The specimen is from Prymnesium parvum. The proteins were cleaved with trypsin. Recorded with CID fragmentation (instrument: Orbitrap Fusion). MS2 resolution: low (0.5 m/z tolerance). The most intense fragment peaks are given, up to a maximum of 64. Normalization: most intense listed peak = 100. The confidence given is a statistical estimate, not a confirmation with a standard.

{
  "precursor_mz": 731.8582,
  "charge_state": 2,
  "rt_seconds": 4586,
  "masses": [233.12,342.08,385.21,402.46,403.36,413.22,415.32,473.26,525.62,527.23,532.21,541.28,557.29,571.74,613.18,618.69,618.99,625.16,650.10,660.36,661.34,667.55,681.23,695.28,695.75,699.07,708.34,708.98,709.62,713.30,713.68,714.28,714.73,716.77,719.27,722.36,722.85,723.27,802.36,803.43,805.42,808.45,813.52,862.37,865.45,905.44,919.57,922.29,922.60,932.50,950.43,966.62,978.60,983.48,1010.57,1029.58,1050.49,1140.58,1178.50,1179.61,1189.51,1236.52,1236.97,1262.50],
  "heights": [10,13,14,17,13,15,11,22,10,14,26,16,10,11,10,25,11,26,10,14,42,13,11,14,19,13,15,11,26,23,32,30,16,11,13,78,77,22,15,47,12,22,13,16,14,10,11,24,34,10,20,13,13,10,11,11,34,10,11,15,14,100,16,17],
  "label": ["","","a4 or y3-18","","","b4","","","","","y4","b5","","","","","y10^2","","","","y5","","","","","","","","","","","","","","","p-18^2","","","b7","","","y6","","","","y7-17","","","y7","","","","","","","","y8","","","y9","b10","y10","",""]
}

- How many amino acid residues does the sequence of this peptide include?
  12 residues long.

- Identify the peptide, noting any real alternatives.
  LIGEQNFEEEVR - almost certain